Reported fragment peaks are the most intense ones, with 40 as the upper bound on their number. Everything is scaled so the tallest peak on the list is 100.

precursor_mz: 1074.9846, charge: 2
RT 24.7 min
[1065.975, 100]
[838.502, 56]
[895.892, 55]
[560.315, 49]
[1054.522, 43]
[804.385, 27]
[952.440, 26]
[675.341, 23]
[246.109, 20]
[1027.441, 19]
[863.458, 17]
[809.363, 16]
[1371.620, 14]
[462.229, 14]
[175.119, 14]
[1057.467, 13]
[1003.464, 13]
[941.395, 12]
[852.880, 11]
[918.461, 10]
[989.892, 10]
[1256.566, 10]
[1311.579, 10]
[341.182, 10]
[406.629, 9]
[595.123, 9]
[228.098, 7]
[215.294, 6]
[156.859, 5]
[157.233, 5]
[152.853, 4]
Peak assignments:
- y1, 175.119
- b3-H2O, 228.098
- b3, 246.109
- b4-H2O, 341.182
- y5, 560.315
- y6, 675.341
- y7, 804.385
- y17++, 895.892
- y18++, 952.440
- y9, 1054.522
- precursor-H2O++, 1065.975
- y12, 1371.620
Best candidate: SGTISSGSTDSDHLEDSGLQR (confidence 90%)
Mods: none
Formula: C84H137N27O39
Mass error: -1.0 ppm
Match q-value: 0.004
Neutral mass: 2147.955 Da

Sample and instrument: Sample: Arabidopsis thaliana. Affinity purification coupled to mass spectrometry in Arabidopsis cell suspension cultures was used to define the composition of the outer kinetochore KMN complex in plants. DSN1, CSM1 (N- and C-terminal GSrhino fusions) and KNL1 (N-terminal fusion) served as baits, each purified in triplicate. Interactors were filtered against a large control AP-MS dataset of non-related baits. Conditions of this sample: material: cell suspension culture; extract: GSrhino affinity purification, on-bead digest. Protease for the digest: trypsin. The instrument in this experiment was Q Exactive.